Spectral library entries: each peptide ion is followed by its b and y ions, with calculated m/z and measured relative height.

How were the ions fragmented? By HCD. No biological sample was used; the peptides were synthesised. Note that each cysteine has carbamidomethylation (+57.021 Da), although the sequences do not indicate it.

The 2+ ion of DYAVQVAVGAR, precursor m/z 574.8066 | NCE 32
175.12	8	y1
237.15	1	y5^2+
246.16	3	y2
279.10	87	b2
303.18	21	y3
350.13	87	b3
350.71	2	y7^2+
400.24	1	y8^2+
402.25	15	y4
449.20	11	b4
473.28	47	y5
572.35	52	y6
577.26	3	b5
676.33	2	b6
700.41	100	y7
747.37	1	b7
799.48	40	y8
846.44	1	b8
870.52	33	y9

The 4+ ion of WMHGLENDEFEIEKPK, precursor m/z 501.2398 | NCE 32
147.11	12	y1
186.63	1	y3^2+
228.10	2	b3^2+
244.17	100	y2
251.16	2	y4^2+
256.61	1	b4^2+
307.70	16	y5^2+
313.15	1	b5^2+
372.22	3	y6^2+
372.26	33	y3
377.67	3	b6^2+
434.69	4	b7^2+
445.75	17	y7^2+
455.19	9	b3
492.21	21	b8^2+
501.30	78	y4
510.27	5	y8^2+
512.21	8	b4
556.73	8	b9^2+
562.28	2	y14^3+
567.79	10	y9^2+
605.96	2	y15^3+
614.39	78	y5
624.81	10	y10^2+
625.29	15	b5
630.26	2	b10^2+
743.43	45	y6
745.87	1	y12^2+
754.33	10	b6
774.38	2	y13^2+
842.91	1	y14^2+
868.38	4	b7
890.50	17	y7
983.40	9	b8
1019.54	2	y8
1112.45	11	b9
1134.57	1	y9
1259.52	1	b10

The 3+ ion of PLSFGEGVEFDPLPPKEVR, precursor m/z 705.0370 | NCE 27
175.12	9	y1
211.14	61	b2
274.19	16	y2
298.18	23	b3
363.22	100	y6^2+
419.76	3	y7^2+
445.24	12	b4
468.29	48	y8^2+
502.27	4	b5
525.80	7	y9^2+
599.33	7	y10^2+
628.38	15	y5
631.31	14	b6
663.86	12	y11^2+
688.33	18	b7
713.39	6	y12^2+
725.43	90	y6
741.90	30	y13^2+
787.40	18	b8
806.42	12	y14^2+
834.93	35	y15^2+
908.47	28	y16^2+
916.44	14	b9
920.46	7	b17^2+
935.57	41	y8
951.98	100	y17^2+
1008.53	16	y18^2+
1050.59	8	y9
1178.54	37	b11
1197.66	5	y10
1326.71	3	y11
1388.67	5	b13

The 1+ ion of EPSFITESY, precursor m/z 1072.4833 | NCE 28
182.08	6	y1
227.10	6	b2
269.11	30	y2
398.16	9	y3
461.20	73	b4
499.20	20	y4
574.29	100	b5
612.29	13	y5
675.33	41	b6
759.36	8	y6
804.38	37	b7
846.39	2	y7
891.41	17	b8
943.44	6	y8

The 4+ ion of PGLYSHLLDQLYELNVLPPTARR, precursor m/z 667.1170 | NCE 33
155.08	25	b2
175.12	27	y1
268.17	21	b3
328.16	27	b6^2+
349.21	25	y6^2+
384.71	21	b7^2+
498.76	15	b9^2+
512.31	19	y9^2+
562.79	38	b10^2+
568.85	41	y10^2+
619.33	24	b11^2+
633.37	46	y11^2+
697.41	34	y6
714.90	100	y12^2+
716.74	14	y18^3+
771.44	22	y13^2+
835.47	35	y14^2+
856.80	30	y22^3+
881.49	16	b8
892.99	44	y15^2+
949.53	37	y16^2+
1006.07	17	y17^2+

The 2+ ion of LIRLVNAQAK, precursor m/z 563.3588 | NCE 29
147.11	71	y1
218.15	79	y2
227.18	11	b2
346.21	8	y3
355.24	10	b6^2+
383.28	9	b3
390.76	24	b7^2+
417.25	13	y4
450.27	2	y8^2+
454.79	21	b8^2+
490.31	8	b9^2+
496.36	8	b4
531.29	22	y5
595.43	26	b5
630.36	6	y6
709.47	36	b6
743.44	12	y7
780.51	57	b7
899.54	3	y8
908.57	100	b8
979.60	64	b9

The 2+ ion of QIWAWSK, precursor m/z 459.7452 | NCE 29
147.11	22	y1
234.14	62	y2
242.15	9	b2
339.17	12	y5^2+
395.72	1	y6^2+
420.22	56	y3
428.23	1	b3
491.26	75	y4
499.27	1	b4
677.34	100	y5
772.38	3	b6
790.42	6	y6

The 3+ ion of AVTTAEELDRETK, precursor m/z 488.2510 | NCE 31
147.11	12	y1
171.11	28	b2
248.16	14	y2
272.16	3	b3
377.20	1	y3
381.21	1	y6^2+
445.73	3	y7^2+
510.25	9	y8^2+
533.30	9	y4
545.77	29	y9^2+
596.30	30	y10^2+
646.82	100	y11^2+
648.33	6	y5
696.35	4	y12^2+
761.42	6	y6
890.46	8	y7
1019.50	6	y8
1090.54	10	y9

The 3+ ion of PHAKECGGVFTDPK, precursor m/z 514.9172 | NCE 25
147.11	3	y1
235.12	11	b2
244.17	100	y2
304.16	1	y5^2+
306.16	1	b3
359.19	1	y3
362.17	1	b6^2+
390.68	1	b7^2+
419.19	1	b8^2+
434.25	1	b4
460.24	1	y4
468.72	8	b9^2+
490.73	1	y9^2+
542.26	6	b10^2+
563.29	1	b5
592.78	3	b11^2+
607.31	3	y5
619.30	1	y11^2+
650.29	96	b12^2+
654.82	8	y12^2+
706.38	1	y6
723.35	5	y13^2+
763.40	1	y7
780.35	1	b7
820.42	1	y8
837.37	1	b8
936.44	2	b9
1083.50	1	b10
1109.49	1	y10

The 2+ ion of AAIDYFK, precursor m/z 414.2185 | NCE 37
143.08	43	b2
147.11	73	y1
294.18	100	y2
457.24	40	y3
572.27	47	y4
685.36	17	y5
756.39	8	y6

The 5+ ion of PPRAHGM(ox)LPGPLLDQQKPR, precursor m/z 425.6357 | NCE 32
175.12	9	y1
187.11	1	b5^3+
195.11	1	b2
206.12	1	b6^3+
255.13	7	b7^3+
272.17	31	y2
280.16	3	b5^2+
292.82	1	b8^3+
308.67	27	b6^2+
328.70	3	y5^2+
365.55	19	y9^3+
382.19	100	b7^2+
386.21	19	y6^2+
400.27	12	y3
416.91	2	y11^3+
438.73	73	b8^2+
442.75	42	y7^2+
487.26	3	b9^2+
499.29	27	y8^2+
515.77	57	b10^2+
528.33	13	y4
547.82	27	y9^2+
559.31	6	b5
576.33	16	y10^2+
616.33	4	b6
620.83	1	b12^2+
624.86	6	y11^2+
656.38	17	y5
763.37	3	b7
771.41	27	y6
876.45	2	b8
884.49	19	y7
997.58	5	y8

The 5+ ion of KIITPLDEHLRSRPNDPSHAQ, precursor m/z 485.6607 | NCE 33
147.08	92	y1
218.11	44	y2
242.19	11	b2
277.19	2	b5^2+
355.17	10	y3
355.27	43	b3
442.20	1	y4
456.32	62	b4
459.90	2	y12^3+
505.59	15	y13^3+
539.26	25	y5
548.60	22	y14^3+
553.37	10	b5
586.95	100	y15^3+
624.64	52	y16^3+
656.99	38	y17^3+
689.35	3	y12^2+
757.88	7	y13^2+